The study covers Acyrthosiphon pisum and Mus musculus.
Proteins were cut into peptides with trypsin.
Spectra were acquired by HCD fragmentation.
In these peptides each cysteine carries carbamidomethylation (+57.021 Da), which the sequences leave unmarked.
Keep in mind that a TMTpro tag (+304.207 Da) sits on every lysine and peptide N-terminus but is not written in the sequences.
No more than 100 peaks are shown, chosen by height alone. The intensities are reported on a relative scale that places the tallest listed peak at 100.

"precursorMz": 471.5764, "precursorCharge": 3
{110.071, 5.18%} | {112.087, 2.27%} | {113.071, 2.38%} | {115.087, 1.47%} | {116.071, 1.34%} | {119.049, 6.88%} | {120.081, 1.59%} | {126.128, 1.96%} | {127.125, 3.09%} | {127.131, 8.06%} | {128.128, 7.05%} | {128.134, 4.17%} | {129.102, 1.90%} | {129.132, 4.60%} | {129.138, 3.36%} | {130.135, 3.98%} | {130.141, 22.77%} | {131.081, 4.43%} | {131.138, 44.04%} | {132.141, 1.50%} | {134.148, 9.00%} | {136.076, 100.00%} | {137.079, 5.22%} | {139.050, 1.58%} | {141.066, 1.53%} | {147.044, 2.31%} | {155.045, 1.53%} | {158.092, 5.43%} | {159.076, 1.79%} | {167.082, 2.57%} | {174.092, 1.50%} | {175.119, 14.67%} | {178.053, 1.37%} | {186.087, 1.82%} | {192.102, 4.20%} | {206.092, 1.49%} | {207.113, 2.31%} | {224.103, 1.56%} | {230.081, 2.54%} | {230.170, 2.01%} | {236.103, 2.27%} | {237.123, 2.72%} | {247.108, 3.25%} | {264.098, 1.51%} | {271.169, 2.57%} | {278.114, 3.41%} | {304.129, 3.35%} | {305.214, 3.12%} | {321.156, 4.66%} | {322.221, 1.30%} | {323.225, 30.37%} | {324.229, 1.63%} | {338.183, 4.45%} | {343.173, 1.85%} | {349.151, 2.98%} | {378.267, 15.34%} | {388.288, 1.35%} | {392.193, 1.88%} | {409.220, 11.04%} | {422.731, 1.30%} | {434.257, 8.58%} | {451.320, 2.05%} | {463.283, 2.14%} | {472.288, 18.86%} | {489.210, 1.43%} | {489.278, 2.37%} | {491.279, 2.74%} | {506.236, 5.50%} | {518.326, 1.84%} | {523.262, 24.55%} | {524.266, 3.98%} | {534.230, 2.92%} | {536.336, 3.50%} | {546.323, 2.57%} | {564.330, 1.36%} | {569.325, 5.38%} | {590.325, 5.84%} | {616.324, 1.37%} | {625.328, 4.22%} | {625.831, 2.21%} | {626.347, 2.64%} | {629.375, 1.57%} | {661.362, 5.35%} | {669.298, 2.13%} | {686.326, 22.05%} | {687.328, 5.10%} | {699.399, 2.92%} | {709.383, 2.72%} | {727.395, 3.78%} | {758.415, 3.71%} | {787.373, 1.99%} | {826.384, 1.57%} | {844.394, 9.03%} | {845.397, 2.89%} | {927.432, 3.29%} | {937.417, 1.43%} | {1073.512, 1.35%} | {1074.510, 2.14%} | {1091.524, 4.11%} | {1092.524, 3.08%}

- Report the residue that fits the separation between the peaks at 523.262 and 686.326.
  Gap of 163.064 observed, consistent with residue mass 163.063 for tyrosine (Y).

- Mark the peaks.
  y1 175.119, y2 338.183, y3 409.220, y4 523.262, y5 686.326, y6 787.373, y7 844.394, b2 569.325, b3 626.347, b4 727.395, y1-NH3 158.092, y2-NH3 321.156, y3-NH3 392.193, y4-NH3 506.236, y5-NH3 669.298, y7-H2O 826.384, y8-H2O 927.432, b4-H2O 709.383, a4 699.399, TG-CO internal 131.081, TG-H2O internal 141.066, TG internal 159.076, NA internal 186.087, YN internal 278.114, YNA internal 349.151, Imm-R-NH3 112.087, Imm-Y 136.076, cleaved tag 305.214, tag reporter 126.128, tag reporter 127.125, tag reporter 127.131, tag reporter 128.128, tag reporter 128.134, tag reporter 129.132, tag reporter 129.138, tag reporter 130.135, tag reporter 130.141, tag reporter 131.138, tag reporter 132.141, tag reporter 134.148, Imm-Y 13C 137.079, y4 13C 524.266, y5 13C 687.328, y7 13C 845.397

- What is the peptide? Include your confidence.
  YTGTYNAYR
Certainty: 99%

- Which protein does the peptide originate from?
  Mitochondrial brown fat uncoupling protein 1 (Ucp1, P12242, Mus musculus), residues 154 to 162.

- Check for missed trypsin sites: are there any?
  None were missed.